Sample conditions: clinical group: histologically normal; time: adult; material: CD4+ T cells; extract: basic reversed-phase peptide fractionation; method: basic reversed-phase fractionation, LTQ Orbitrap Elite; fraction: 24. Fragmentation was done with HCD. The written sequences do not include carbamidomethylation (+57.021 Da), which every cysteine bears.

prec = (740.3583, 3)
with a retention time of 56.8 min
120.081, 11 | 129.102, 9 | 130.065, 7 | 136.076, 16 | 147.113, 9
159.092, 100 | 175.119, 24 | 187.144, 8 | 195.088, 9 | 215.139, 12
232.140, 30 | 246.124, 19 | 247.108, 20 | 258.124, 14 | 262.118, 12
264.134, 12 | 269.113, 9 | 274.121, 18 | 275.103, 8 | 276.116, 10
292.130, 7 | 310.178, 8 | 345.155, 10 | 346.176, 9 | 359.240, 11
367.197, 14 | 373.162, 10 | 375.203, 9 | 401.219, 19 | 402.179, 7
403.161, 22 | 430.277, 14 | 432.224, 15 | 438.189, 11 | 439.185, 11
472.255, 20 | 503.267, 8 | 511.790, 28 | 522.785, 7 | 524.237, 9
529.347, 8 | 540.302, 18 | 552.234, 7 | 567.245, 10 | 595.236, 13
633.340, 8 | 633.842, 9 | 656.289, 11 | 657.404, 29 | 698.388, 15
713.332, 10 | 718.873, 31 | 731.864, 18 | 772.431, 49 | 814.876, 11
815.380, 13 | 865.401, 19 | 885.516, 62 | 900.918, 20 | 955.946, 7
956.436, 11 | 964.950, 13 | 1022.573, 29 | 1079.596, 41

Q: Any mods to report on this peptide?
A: Negative.

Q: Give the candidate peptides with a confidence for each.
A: TGDEHSRGNWGHLDQVAALR (confident, 99%)

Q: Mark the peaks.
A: 159.092 is imm W, 175.119 is y(1), 195.088 is internal-GH, 359.240 is y(3), 430.277 is y(4), 511.790 is y(9)++, 529.347 is y(5), 540.302 is y(10)++, 633.340 is y(11)++, 633.842 is y(11)++ isotope, 657.404 is y(6), 718.873 is y(13)++, 772.431 is y(7), 885.516 is y(8), 1022.573 is y(9), 1079.596 is y(10)

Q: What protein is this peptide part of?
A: Liver carboxylesterase 1 (CES1, P23141), residues 180 to 199.

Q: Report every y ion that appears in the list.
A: y1, y3, y4, y5, y6, y7, y8, y9, y10, y11 and y13.

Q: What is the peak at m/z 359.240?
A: The ion y(3) gives the peak at m/z 359.240; it corresponds to the last 3 residues (ALR), charge 1+.

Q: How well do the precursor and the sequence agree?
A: The calculated value is m/z 740.3615, and the resulting error is -4.4 ppm.